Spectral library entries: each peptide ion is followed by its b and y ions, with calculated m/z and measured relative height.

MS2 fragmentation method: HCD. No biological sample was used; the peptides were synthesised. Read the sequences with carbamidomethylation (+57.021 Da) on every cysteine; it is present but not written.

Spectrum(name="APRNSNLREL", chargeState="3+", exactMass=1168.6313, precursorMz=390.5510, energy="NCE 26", masses=[132.102, 263.640, 265.668, 320.662, 417.246, 439.241, 501.278, 519.776, 526.273, 530.330, 549.804, 640.316, 644.373, 731.405], heights=[3, 2, 1, 3, 23, 6, 14, 7, 7, 31, 100, 9, 7, 1], annotation=["y1", "b5 2+", "y4 2+", "b6 2+", "y3", "b4", "y8 2+", "b9 2+", "b5", "y4", "y9 2+", "b6", "y5", "y6"])

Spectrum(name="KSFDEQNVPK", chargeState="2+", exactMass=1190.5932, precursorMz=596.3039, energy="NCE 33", masses=[147.113, 216.134, 244.166, 343.234, 363.203, 425.190, 457.277, 478.230, 585.336, 607.272, 714.378, 735.331, 829.405, 849.374, 948.442, 976.473, 1045.495, 1063.505], heights=[11, 5, 100, 5, 2, 3, 3, 8, 3, 5, 9, 9, 10, 22, 29, 18, 3, 38], annotation=["y1", "b2", "y2", "y3", "b3", "b7 2+", "y4", "b4", "y5", "b5", "y6", "b6", "y7", "b7", "b8", "y8", "b9", "y9"])

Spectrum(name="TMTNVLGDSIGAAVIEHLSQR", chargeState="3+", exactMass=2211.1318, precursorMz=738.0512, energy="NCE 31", masses=[175.119, 233.095, 303.178, 320.680, 334.143, 385.201, 390.210, 441.743, 448.186, 491.277, 503.294, 526.796, 547.254, 562.315, 590.825, 640.353, 647.367, 660.339, 690.883, 748.397, 769.395, 776.908, 833.450, 882.479, 882.984, 940.005, 981.548, 990.529, 1052.585, 1123.622, 1180.643, 1293.727, 1380.759, 1552.808], heights=[8, 35, 4, 2, 10, 1, 20, 3, 12, 5, 11, 7, 24, 2, 21, 28, 11, 5, 22, 13, 39, 90, 100, 50, 21, 15, 34, 24, 30, 12, 52, 5, 5, 2], annotation=["y1", "b2", "y2", "y5 2+", "b3", "y6 2+", "y3", "y7 2+", "b4", "y8 2+", "y4", "y9 2+", "b5", "y10 2+", "y11 2+", "y5", "y12 2+", "b6", "y13 2+", "y14 2+", "y6", "y15 2+", "y16 2+", "y7", "y17 2+", "y18 2+", "y8", "y19 2+", "y9", "y10", "y11", "y12", "y13", "y15"])

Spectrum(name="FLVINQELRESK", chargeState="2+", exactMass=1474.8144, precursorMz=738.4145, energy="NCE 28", masses=[147.113, 234.145, 261.160, 360.228, 473.312, 502.262, 519.289, 558.804, 608.338, 632.373, 664.880, 761.415, 889.474, 1003.517, 1116.601, 1215.669, 1242.684], heights=[32, 20, 100, 69, 12, 13, 20, 42, 81, 19, 17, 23, 20, 88, 65, 47, 18], annotation=["y1", "y2", "b2", "b3", "b4", "y8 2+", "y4", "y9 2+", "y10 2+", "y5", "y11 2+", "y6", "y7", "y8", "y9", "y10", "b10"])

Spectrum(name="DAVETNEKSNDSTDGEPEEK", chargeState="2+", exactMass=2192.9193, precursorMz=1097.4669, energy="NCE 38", masses=[147.113, 187.071, 276.155, 286.140, 405.198, 415.182, 502.251, 516.230, 688.315, 759.316, 803.342, 974.443, 991.421, 1106.448, 1203.512, 1220.491, 1307.523, 1435.618], heights=[5, 29, 28, 24, 9, 11, 100, 3, 25, 4, 8, 4, 14, 3, 3, 4, 13, 3], annotation=["y1", "b2", "y2", "b3", "y3", "b4", "y4", "b5", "y6", "b7", "y7", "b9", "y9", "y10", "b11", "y11", "y12", "y13"])

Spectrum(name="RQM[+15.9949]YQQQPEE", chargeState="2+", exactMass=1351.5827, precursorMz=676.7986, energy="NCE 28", masses=[277.103, 374.156, 426.195, 432.202, 490.224, 502.214, 538.751, 595.266, 723.324, 851.383, 979.441], heights=[6, 78, 4, 4, 7, 5, 5, 7, 13, 13, 100], annotation=["y2", "y3", "b6 2+", "b3", "b7 2+", "y4", "b8 2+", "b4", "b5", "b6", "b7"])

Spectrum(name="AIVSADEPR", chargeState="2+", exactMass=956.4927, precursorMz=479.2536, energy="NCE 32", masses=[175.119, 185.128, 272.172, 284.197, 387.193, 401.214, 516.241, 587.278, 674.310, 773.379], heights=[3, 54, 37, 5, 2, 19, 13, 26, 100, 87], annotation=["y1", "b2", "y2", "b3", "y7 2+", "y3", "y4", "y5", "y6", "y7"])

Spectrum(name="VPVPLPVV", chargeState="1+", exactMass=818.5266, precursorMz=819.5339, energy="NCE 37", masses=[197.128, 217.155, 296.197, 314.207, 393.250, 427.292, 506.334, 524.344], heights=[100, 12, 15, 99, 17, 7, 5, 8], annotation=["b2", "y2", "b3", "y3", "b4", "y4", "b5", "y5"])

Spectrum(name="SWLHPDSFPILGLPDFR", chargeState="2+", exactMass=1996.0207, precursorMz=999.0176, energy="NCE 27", masses=[175.119, 274.119, 322.187, 387.203, 524.262, 534.267, 621.314, 647.351, 704.373, 736.341, 737.390, 805.920, 817.457, 823.373, 862.462, 930.541, 955.502, 970.442, 1027.594, 1174.662, 1180.579, 1261.694, 1293.663, 1350.684, 1376.721, 1463.768, 1473.774, 1610.833, 1675.848], heights=[3, 15, 52, 6, 80, 15, 2, 2, 10, 7, 6, 37, 5, 3, 9, 1, 1, 10, 25, 4, 2, 11, 4, 1, 6, 6, 100, 5, 10], annotation=["y1", "b2", "y2", "b3", "b4", "y4", "b5", "y5", "y6", "b6", "y13 2+", "y14 2+", "y7", "b7", "y15 2+", "y8", "y16 2+", "b8", "y9", "y10", "b10", "y11", "b11", "b12", "y12", "b13", "y13", "y14", "b15"])

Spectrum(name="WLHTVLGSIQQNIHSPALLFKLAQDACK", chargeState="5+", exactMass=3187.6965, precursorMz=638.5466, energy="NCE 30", masses=[147.113, 219.118, 307.143, 378.181, 437.230, 467.245, 493.208, 538.277, 540.779, 597.321, 632.346, 637.346, 642.680, 653.863, 685.367, 689.382, 692.303, 728.053, 737.908, 750.430, 765.747, 781.424, 794.758, 805.387, 807.451, 813.765, 814.439, 849.953, 851.460, 894.483, 906.495, 933.482, 963.517, 1080.551], heights=[44, 6, 31, 38, 25, 38, 12, 25, 31, 31, 6, 62, 12, 12, 38, 31, 62, 44, 44, 44, 12, 50, 19, 100, 31, 62, 56, 69, 31, 69, 12, 44, 19, 25], annotation=["y1", "b3 2+", "y2", "y3", "b3", "y8 2+", "y4", "b4", "y9 2+", "y10 2+", "b11 2+", "b5", "y17 3+", "y11 2+", "y18 3+", "y12 2+", "y6", "y19 3+", "y13 2+", "b6", "y20 3+", "y14 2+", "y21 3+", "y7", "b7", "y22 3+", "b14 2+", "y15 2+", "y23 3+", "b8", "y16 2+", "y8", "y17 2+", "y9"])